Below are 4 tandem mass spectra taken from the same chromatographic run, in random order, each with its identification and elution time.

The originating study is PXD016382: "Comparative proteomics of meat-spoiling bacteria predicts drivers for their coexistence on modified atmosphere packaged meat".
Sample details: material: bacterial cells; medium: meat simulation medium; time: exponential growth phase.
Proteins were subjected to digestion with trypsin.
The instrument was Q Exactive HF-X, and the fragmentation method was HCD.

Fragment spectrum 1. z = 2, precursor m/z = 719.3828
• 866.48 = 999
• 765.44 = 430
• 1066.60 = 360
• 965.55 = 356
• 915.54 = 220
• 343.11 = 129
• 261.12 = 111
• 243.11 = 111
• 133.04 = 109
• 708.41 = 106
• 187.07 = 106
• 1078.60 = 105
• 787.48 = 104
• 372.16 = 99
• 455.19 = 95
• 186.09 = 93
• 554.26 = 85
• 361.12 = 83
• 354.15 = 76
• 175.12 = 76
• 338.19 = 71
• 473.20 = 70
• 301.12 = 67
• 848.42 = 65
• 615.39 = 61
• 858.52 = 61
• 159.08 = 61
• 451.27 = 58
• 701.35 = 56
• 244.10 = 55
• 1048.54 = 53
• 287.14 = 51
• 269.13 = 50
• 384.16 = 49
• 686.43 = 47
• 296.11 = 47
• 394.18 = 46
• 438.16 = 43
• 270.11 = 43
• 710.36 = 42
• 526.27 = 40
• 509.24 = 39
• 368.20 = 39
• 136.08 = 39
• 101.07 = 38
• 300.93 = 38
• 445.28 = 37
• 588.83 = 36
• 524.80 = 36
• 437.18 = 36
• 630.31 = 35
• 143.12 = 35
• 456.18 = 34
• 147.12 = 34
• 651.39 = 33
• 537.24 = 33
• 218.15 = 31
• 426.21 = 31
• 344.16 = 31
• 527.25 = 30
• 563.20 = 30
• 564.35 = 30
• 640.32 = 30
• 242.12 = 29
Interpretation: ADGQTVTGGSILYR (prob. 0.99)
Ion assignments:
101.07,imm(Q)
136.08,imm(Y)
159.08,a2
175.12,y1
186.09,internal GQ
187.07,b2
244.10,b3
269.13,internal GQT-18
287.14,internal GQT
301.12,internal DGQ
338.19,y2
344.16,a4
354.15,b4-18
372.16,b4
451.27,y3
455.19,b5-18
456.18,b5-17
473.20,b5
524.80,y10-18^2+
554.26,b6-18
564.35,y4
588.83,y11-18^2+
651.39,y5
708.41,y6
765.44,y7
866.48,y8
965.55,y9
1066.60,y10
Probably mixed in: EAC[+57.0215]YGATAGINLAK [z=2] - y1 147.12, y2 218.15, b3 361.12, y4 445.28, y6 615.39, y7 686.43, y8 787.48, y9 858.52, y10 915.54, y11 1078.60
Eluted at 42.2 min

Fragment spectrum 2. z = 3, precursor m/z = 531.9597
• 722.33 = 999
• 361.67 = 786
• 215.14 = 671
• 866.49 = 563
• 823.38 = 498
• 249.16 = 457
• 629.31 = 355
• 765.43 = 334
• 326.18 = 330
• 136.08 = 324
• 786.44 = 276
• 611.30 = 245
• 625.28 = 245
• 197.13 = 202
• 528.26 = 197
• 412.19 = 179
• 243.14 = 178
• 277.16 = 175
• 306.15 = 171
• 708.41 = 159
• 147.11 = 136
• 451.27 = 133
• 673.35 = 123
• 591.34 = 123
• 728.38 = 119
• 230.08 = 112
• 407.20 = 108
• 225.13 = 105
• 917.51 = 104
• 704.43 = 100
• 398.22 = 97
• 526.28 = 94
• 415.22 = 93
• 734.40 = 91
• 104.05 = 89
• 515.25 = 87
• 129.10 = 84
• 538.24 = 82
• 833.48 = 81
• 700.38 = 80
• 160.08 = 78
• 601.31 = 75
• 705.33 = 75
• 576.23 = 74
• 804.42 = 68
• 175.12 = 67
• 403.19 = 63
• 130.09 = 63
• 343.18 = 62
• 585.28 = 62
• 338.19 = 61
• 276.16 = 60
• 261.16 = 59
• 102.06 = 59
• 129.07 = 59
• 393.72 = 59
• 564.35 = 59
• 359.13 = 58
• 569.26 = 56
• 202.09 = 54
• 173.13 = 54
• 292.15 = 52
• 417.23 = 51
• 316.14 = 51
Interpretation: RADGQTVTGGSILYR (prob. 0.99)
Ion assignments:
136.08,imm(Y)
175.12,y1
202.09,internal GGS
306.15,b6-18^2+
338.19,y2
343.18,b3
415.22,b8^2+
451.27,y3
526.28,precursor-17^3+
528.26,b5
564.35,y4
601.31,a6
611.30,b6-18
629.31,b6
700.38,a7
708.41,y6
728.38,b7
765.43,y7
866.49,y8
Probably mixed in: NDELTETLK [z=2] - y1 147.11, b2 230.08, b3 359.13, y5 591.34, y6 704.43, y7 833.48
Eluted at 38.7 min

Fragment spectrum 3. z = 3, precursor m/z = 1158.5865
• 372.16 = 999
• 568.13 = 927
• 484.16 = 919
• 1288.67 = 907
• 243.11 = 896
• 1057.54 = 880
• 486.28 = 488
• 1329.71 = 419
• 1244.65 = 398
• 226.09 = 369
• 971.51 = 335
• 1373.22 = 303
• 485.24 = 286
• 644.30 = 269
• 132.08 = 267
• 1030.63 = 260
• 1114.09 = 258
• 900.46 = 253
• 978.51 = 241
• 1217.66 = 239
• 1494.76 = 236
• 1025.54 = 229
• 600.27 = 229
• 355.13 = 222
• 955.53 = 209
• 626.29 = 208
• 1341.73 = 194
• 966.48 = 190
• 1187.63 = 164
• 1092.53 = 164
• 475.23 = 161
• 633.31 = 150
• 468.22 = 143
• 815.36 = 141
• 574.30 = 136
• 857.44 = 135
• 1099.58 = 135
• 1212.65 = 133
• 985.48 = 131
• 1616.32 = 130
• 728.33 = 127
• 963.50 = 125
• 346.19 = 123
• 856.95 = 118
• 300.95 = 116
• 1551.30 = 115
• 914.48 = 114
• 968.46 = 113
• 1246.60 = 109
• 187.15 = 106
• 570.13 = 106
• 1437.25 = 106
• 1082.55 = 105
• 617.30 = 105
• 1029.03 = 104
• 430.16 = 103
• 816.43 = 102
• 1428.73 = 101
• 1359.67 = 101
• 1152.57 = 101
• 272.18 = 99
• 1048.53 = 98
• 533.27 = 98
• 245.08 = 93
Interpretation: NQELDQSGINFIGTGVSGGEEGALKGPAIM[+15.9949]PGGQK isolated at M+1 (prob. 0.90)
Ion assignments:
226.09,b2-17
243.11,b2
355.13,b3-17
372.16,b3
468.22,b4-17
485.24,b4
486.28,y5
600.27,b5
633.31,y6
728.33,b6
815.36,b7
856.95,y18^2+
900.46,y19^2+
914.48,y9
971.51,y10
978.51,y21^2+
985.48,b9
1025.54,y23-64^2+
1029.03,y22^2+
1048.53,y23-18^2+
1057.54,y23^2+
1114.09,y24^2+
1152.57,precursor-17^3+
1187.63,y25^2+
1212.65,y26-64^2+
1244.65,y26^2+
1246.60,b11
1329.71,y28^2+
1359.67,b12
1373.22,y29^2+
1428.73,y30-17^2+
1437.25,y30^2+
1494.76,y31^2+
1551.30,y32^2+
Eluted at 52.3 min

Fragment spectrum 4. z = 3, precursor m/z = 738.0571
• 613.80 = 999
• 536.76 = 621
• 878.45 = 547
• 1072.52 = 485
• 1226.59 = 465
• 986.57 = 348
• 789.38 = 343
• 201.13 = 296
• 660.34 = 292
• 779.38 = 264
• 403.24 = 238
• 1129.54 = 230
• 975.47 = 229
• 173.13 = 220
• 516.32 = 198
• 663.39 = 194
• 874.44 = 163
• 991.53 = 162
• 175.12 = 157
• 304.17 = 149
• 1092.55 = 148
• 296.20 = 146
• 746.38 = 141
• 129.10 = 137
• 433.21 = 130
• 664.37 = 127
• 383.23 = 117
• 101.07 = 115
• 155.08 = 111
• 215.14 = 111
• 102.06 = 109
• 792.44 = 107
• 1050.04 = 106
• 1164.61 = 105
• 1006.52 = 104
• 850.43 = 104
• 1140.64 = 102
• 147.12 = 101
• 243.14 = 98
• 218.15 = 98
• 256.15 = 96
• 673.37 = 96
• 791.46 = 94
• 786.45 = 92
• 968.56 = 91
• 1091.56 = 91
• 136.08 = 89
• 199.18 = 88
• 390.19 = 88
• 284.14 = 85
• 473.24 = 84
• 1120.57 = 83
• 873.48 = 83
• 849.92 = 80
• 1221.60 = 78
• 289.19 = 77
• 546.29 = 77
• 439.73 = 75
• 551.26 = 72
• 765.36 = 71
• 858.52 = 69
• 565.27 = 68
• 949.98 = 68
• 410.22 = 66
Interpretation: ISLSIKDTQPGPWENIEER (prob. 0.99)
Ion assignments:
101.07,imm(Q)
102.06,imm(E)
155.08,internal PG
173.13,a2
175.12,y1
201.13,b2
215.14,internal IE-28
243.14,internal IE
256.15,internal PW-28
284.14,internal PW
296.20,b3-18
304.17,y2
383.23,b4-18
433.21,y3
473.24,internal KDTQ
536.76,y8^2+
546.29,y4
565.27,y9^2+
613.80,y10^2+
660.34,y5
789.38,y6
849.92,y14^2+
949.98,y16^2+
968.56,b9-18
975.47,y7
986.57,b9
1006.52,y17^2+
1050.04,y18^2+
1072.52,y8
1129.54,y9
1140.64,b11
1226.59,y10
Probably mixed in: LGEHNIDVLEGNEQFINAAK [z=3] - y1 147.12, y2 218.15, y3 289.19, y4 403.24, y5 516.32, b5 551.26, y6 663.39, b7 779.38, y7 791.46, b8 878.45, b9 991.53, y10 1091.56, b10 1120.57
Eluted at 51.0 min